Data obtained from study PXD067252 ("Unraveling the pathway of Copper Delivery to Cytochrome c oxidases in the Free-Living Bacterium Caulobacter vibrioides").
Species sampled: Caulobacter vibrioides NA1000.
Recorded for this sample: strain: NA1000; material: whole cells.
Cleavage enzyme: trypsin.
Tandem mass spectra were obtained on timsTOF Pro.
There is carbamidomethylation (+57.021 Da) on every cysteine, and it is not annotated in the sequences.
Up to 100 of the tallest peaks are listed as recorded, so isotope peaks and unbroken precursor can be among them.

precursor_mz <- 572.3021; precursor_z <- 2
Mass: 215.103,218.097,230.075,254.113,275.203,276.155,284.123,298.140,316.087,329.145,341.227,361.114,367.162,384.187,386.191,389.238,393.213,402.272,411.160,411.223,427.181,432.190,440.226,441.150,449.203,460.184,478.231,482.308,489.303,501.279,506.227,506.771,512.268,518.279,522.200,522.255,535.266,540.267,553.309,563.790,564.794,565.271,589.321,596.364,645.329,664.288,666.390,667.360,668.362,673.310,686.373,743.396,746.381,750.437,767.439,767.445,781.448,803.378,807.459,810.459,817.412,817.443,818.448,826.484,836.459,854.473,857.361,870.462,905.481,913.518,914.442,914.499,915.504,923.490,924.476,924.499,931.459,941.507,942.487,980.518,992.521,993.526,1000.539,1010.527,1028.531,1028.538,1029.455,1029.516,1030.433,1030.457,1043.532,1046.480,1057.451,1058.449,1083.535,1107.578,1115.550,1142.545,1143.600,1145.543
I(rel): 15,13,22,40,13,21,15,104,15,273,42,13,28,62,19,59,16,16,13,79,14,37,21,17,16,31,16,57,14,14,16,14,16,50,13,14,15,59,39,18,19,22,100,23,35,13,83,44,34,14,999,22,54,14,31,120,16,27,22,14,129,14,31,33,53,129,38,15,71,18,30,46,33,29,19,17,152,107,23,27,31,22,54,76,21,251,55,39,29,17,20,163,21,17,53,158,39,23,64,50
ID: IARPDLTSSSP (99%)
Theoretical neutral mass: 1142.5932 Da
Error: -3.1 ppm
Share of listed intensity explained: 20%
Cleavages seen: 7 of 10
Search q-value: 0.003
Protein: TonB-dependent receptor (CCNA_02910, A0A0H3CBS1)
Precursor neutral mass: 1142.590 Da
Matched peaks: 1028.538 = b10; 854.473 = b8; 941.507 = b9; 666.390 = b6; 1010.527 = b10-H2O; 1143.600 = precursor; 1000.539 = a10; 836.459 = b8-H2O; 341.227 = b3; 553.309 = b5; 826.484 = a8; 767.439 = b7; 923.490 = b9-H2O; 803.378 = y8; 924.476 = b9-NH3; 563.790 = precursor-NH3++; 924.499 = b9-H2O isotope